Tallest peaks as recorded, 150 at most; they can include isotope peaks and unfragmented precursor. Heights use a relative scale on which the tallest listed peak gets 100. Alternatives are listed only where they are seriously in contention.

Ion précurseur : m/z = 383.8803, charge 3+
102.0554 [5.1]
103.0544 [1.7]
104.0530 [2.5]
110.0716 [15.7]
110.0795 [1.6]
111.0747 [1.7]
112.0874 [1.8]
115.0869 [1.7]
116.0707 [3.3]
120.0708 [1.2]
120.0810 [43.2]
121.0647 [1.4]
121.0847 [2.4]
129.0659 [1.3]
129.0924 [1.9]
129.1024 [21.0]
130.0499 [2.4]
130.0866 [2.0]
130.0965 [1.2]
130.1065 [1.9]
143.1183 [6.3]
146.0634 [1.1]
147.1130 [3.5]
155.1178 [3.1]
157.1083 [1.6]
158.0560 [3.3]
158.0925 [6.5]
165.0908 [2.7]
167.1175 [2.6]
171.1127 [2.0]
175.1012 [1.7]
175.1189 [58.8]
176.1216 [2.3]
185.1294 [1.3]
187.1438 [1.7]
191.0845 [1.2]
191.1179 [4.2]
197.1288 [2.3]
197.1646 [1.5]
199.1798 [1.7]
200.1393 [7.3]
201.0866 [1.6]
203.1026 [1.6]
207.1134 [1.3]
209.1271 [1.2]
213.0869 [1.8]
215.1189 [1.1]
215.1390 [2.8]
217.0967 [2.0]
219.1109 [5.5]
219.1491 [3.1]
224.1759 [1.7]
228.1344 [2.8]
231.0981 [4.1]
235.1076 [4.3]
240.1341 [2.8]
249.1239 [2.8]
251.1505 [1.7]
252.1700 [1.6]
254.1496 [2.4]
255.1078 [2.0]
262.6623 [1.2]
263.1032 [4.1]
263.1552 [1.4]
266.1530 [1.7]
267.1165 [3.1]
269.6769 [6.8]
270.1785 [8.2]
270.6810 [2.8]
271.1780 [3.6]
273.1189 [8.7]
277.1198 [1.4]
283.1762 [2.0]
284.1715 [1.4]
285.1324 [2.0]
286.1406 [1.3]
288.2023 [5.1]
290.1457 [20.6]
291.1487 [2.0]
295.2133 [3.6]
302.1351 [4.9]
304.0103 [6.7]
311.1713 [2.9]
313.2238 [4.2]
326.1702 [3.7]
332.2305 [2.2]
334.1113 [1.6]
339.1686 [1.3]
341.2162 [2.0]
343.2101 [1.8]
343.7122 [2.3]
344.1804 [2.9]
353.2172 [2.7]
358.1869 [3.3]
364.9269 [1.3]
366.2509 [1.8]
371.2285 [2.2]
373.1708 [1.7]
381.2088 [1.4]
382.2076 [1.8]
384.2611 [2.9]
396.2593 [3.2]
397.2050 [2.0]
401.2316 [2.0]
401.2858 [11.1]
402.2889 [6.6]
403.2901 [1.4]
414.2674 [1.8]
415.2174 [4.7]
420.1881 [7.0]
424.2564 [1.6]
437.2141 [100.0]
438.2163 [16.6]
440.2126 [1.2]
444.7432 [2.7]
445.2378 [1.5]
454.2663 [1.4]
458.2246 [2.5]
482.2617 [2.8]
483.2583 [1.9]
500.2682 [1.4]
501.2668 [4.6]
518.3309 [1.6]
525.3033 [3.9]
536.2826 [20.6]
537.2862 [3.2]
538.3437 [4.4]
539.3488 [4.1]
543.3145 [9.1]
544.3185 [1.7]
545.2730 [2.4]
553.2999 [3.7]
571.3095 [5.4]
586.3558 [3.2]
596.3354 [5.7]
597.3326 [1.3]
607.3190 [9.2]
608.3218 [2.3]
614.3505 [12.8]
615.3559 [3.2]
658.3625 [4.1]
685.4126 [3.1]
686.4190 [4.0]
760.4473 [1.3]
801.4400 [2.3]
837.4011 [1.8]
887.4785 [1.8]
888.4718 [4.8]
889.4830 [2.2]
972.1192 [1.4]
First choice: AKITEAVFDR 99%
Modifications: none
Elemental formula: C51H84N14O16
Theoretical neutral mass: 1148.6190 Da
Precursor error: +0.1 ppm
Bond coverage: 8 of 9
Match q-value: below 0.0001
Organism: Helicobacter cinaedi
Observed mass: 1148.619 Da
Ions assigned:
437.2141 → y3
175.1189 → y1
120.0810 → imm(F)
290.1457 → y2
536.2826 → y4
438.2163 → y3 isotope
614.3505 → b6
607.3190 → y5
543.3145 → b5
273.1189 → y2-17
200.1393 → b2
420.1881 → y3-17
158.0925 → y1-17
143.1183 → internal-AV-28
596.3354 → b6-18
219.1109 → y3^2
102.0554 → imm(E)
302.1351 → internal-TEA
415.2174 → internal-ITEA
235.1076 → internal-FD-28
313.2238 → b3
231.0981 → internal-TE
263.1032 → internal-FD
525.3033 → b5-18
326.1702 → internal-ITE-18
295.2133 → b3-18
537.2862 → y4 isotope
396.2593 → b4-18
586.3558 → a6
615.3559 → b6 isotope
344.1804 → internal-ITE
215.1390 → internal-IT
121.0847 → imm(F) isotope
197.1288 → internal-IT-18
176.1216 → y1 isotope
608.3218 → y5 isotope
171.1127 → internal-AV
291.1487 → y2 isotope
414.2674 → b4
213.0869 → internal-TE-18
112.0874 → imm(R-17)
187.1438 → internal-IT-28
544.3185 → b5 isotope
157.1083 → y1-18
201.0866 → internal-EA
203.1026 → internal-TE-28
263.1552 → b5-18^2

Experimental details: The sample material stems from Helicobacter cinaedi CCUG 18818 = ATCC BAA-847. Bacterial cells lysed in SDS/urea, reduced with DTT, alkylated with iodoacetamide, trypsin digested, StageTip desalted; nanoLC on 50 cm C18 column, Q Exactive HF-X DDA top-15 HCD; Mascot and X! Tandem search. Peptides were produced with trypsin as the protease.